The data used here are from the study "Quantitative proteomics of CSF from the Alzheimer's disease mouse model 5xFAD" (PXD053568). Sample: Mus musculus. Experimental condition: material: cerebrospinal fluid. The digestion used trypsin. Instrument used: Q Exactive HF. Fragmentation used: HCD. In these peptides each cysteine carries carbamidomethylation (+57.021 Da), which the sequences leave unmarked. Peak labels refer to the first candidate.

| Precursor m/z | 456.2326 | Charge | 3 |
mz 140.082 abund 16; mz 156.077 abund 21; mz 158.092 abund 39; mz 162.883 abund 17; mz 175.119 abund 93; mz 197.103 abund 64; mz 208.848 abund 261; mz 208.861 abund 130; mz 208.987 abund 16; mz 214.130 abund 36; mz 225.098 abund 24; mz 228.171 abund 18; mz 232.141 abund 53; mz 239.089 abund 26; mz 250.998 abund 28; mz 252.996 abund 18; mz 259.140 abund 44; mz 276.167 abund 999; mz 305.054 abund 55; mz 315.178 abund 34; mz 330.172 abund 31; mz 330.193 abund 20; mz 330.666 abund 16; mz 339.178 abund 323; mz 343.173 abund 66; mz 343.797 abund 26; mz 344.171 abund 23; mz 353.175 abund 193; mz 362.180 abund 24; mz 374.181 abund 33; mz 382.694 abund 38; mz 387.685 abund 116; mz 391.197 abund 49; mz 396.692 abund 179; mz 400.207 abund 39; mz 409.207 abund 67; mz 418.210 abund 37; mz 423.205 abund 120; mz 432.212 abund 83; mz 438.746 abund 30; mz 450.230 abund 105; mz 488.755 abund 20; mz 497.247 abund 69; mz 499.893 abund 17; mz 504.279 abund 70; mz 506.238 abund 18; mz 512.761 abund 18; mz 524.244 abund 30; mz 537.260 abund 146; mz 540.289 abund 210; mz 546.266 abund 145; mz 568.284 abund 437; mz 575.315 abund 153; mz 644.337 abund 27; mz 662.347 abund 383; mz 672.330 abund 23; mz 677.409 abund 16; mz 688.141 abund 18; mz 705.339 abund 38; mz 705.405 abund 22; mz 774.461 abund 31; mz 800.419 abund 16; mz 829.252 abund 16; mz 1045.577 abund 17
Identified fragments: 158.092 = y1-NH3, 175.119 = y1, 197.103 = b2-NH3, 214.130 = b2, 225.098 = int. HS, 259.140 = y2-NH3, 276.167 = y2, 315.178 = a3, 343.173 = b3, 344.171 = b7-H2O++, 353.175 = b7++, 387.685 = b8-H2O++, 391.197 = y3, 396.692 = b8++, 400.207 = y7++, 432.212 = b9++, 450.230 = precursor-H2O+++, 488.755 = b10++, 497.247 = b5, 504.279 = y4, 512.761 = y10++, 537.260 = b11-H2O++, 540.289 = a6, 546.266 = b11++, 568.284 = b6, 575.315 = y5, 644.337 = y6-H2O, 662.347 = y6, 705.339 = b7
ID: GREPGAHSALDTR - 99%
PTMs: none
Calculated mass: 1365.6749 Da
Precursor error: +0.8 ppm
Explained intensity: 70%
Cleavages seen: 10 of 12
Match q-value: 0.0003
Protein: Secretogranin-1 (Chgb, P16014)
Protein positions: 421-433
Observed mass: 1365.676 Da